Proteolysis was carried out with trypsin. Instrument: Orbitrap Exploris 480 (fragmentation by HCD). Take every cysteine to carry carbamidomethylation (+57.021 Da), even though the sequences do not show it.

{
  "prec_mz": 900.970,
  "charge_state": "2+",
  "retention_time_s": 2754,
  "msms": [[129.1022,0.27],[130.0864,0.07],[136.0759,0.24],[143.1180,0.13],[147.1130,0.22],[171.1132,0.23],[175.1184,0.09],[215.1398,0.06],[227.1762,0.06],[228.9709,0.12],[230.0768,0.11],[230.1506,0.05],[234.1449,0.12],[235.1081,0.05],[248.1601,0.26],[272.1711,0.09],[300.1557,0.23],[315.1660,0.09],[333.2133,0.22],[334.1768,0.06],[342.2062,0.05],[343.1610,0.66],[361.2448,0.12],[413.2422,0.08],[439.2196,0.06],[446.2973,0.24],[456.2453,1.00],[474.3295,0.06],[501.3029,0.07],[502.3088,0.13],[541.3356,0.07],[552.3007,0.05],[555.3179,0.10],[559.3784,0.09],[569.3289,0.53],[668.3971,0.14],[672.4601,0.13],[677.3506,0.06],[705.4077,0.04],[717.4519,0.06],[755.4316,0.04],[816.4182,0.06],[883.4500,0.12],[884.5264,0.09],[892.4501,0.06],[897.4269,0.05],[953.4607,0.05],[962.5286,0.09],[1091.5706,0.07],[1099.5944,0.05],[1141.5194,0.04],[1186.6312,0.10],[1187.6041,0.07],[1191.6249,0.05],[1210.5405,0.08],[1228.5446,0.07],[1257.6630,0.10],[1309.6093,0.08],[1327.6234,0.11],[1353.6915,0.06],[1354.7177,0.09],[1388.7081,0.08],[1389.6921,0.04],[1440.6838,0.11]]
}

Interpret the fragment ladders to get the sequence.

The precursor is at m/z 900.970, its charge is 2+, and its neutral mass is 1799.925 Da.

y series, reading in from the C-terminus, initial value water plus a proton (19.018):
y1 147.1130: +128.0952 = K
y2 248.1601: +101.0471 = T
y3 361.2448: +113.0847 = L/I
y4 474.3295: +113.0847 = L/I
y 717.4519: +243.1224 = perhaps D + K, or R + S (order unknown)
y 962.5286: +245.0767 = perhaps M + N (order unknown)
y 1099.5944: +137.0658 = H
y 1186.6312: +87.0368 = S
y 1257.6630: +71.0318 = A
y 1388.7081: +131.0451 = M
Step from the final y ion to the whole peptide (MH+): 412.22 = an open gap

b series | from N-terminus | start H+ (1.007):
b2 171.1132: +170.1059 = perhaps A + V, or G + L/I (order unknown)
b3 300.1557: +129.0425 = E
b4 413.2422: +113.0865 = L/I
b 953.4607: +540.2185 = an open gap
b 1141.5194: +188.0587 = perhaps G + M (order unknown)
b 1228.5446: +87.0252 = S
b 1327.6234: +99.0788 = V

Across the two ladders, b 953.4607 to the complement of y 962.5286: 114.05 = N
Across the two ladders, b 953.4607 to the complement of y 717.4519: 131.03 = M
Across the two ladders, b 1141.5194 to the complement of y 717.4519: 57.03 = G

These steps get as far as <gap 170.1059>ELMASHNMGSVLLTK, leaving the gaps open. Each L may be isoleucine.

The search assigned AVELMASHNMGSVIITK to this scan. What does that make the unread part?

Gap 170.1059 -> AV (170.106)
Calculated mass 1799.927 Da; observed 1799.925 Da.

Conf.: 99%
Marked peaks: 147.1130 (y1); 248.1601 (y2); 361.2448 (y3); 474.3295 (y4); 717.4519 (y7); 962.5286 (y9); 1099.5944 (y10); 1186.6312 (y11); 1257.6630 (y12); 1388.7081 (y13); 171.1132 (b2); 300.1557 (b3); 413.2422 (b4); 953.4607 (b9); 1141.5194 (b11); 1228.5446 (b12); 1327.6234 (b13); 1440.6838 (b14); 129.1022 (y1-H2O); 130.0864 (y1-NH3); 230.1506 (y2-H2O); 1210.5405 (b12-H2O); 1309.6093 (b13-H2O); 143.1180 (a2); 892.4501 (prec-NH3++)